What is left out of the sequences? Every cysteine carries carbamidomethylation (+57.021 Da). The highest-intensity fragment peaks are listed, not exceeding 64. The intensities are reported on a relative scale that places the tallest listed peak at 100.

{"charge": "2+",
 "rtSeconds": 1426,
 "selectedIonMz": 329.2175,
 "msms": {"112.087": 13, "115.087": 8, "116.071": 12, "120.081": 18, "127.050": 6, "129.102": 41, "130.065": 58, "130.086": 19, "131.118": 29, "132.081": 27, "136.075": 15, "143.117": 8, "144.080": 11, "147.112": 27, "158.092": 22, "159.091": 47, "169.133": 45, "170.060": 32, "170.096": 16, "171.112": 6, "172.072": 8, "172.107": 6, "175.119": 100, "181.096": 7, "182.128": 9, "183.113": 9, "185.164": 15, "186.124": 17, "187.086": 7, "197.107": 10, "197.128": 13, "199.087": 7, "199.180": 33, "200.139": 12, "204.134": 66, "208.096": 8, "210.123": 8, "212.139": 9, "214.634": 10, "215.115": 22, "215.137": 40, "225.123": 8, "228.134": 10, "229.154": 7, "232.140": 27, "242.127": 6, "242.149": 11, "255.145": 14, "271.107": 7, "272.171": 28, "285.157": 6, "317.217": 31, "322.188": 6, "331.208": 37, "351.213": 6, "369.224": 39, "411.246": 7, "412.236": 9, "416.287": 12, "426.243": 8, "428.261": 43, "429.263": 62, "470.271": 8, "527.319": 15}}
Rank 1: AGLVIGK 35%; AVAVGLK 5%
More than one sequence is compatible with the scan.
Observed mass: 656.420 Da
Assignments (first sequence):
  129.10 y1-H2O
  130.09 y1-NH3
  147.11 y1
  186.12 y2-H2O
  204.13 y2
  242.15 b3
  317.22 y3
  416.29 y4

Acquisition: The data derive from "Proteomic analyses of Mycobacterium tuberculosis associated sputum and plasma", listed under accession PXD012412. Organisms in this study: Mycobacterium tuberculosis and Homo sapiens. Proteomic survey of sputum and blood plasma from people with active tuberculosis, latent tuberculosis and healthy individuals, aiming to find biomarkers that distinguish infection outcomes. Experimental condition: extract: FASP tryptic digest. Peptides were generated by digestion with trypsin. The measurements used Q Exactive as the mass spectrometer and HCD for fragmentation.